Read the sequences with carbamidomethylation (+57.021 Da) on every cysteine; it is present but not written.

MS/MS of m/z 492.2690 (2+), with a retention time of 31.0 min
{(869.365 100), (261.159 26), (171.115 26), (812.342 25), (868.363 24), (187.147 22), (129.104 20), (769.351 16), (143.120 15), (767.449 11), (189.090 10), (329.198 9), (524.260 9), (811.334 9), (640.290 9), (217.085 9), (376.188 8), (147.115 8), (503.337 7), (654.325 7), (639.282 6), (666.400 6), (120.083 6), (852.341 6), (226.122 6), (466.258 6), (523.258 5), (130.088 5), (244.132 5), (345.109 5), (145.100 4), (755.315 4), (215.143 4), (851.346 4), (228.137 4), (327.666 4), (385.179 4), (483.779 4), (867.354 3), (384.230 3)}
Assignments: 147.12 y1, 503.34 y4, 666.40 y5, 767.45 y6, 384.23 y6++, 217.09 b2, 129.10 y1-H2O, 130.09 y1-NH3, 189.09 a2
Candidate: SETYTVRK
How sure: favoured, 80%
Other candidates: something else - outside chance, 20%

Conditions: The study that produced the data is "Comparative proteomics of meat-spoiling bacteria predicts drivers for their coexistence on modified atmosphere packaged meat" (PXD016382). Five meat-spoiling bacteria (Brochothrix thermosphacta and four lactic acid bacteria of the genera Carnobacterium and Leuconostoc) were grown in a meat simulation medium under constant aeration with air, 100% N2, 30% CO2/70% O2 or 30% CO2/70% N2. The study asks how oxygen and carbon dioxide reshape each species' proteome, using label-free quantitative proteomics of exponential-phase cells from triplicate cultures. The sample: material: bacterial cells; medium: meat simulation medium; time: exponential growth phase. The protease used was trypsin. Acquired on Q Exactive HF-X with HCD.